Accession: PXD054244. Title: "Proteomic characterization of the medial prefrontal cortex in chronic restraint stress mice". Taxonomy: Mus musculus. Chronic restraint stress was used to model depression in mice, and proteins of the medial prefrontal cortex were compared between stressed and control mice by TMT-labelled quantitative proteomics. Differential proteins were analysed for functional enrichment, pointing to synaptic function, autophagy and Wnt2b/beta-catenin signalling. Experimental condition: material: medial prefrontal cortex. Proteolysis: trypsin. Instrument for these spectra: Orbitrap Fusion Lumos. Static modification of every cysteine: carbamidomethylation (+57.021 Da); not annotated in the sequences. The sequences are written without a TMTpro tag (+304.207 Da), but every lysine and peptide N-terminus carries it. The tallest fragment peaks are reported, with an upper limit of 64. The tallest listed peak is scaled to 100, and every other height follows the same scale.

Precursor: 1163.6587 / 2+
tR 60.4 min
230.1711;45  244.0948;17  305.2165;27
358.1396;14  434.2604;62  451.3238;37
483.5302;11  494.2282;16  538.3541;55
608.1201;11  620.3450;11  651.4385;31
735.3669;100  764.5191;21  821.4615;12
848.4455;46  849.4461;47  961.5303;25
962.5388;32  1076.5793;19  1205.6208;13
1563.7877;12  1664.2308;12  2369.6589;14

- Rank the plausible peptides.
  EWDLLNENIMLLSK
Confidence: confident
Competing matches: n/a

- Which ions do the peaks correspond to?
  735.3669 b3; 434.2604 b1; 538.3541 y2; 849.4461 b4 M+1; 848.4455 b4; 451.3238 y1; 651.4385 y3; 305.2165 intact tag; 961.5303 b5; 764.5191 y4; 244.0948 internal NE; 358.1396 internal NEN; 620.3450 b2

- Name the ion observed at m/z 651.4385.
  Peak at m/z 651.4385, assigned y3: the last 3 residues (LSK), charge 1+.

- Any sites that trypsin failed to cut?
  No.

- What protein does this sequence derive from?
  26S proteasome non-ATPase regulatory subunit 12 (Psmd12, Q9D8W5), residues 79 to 92.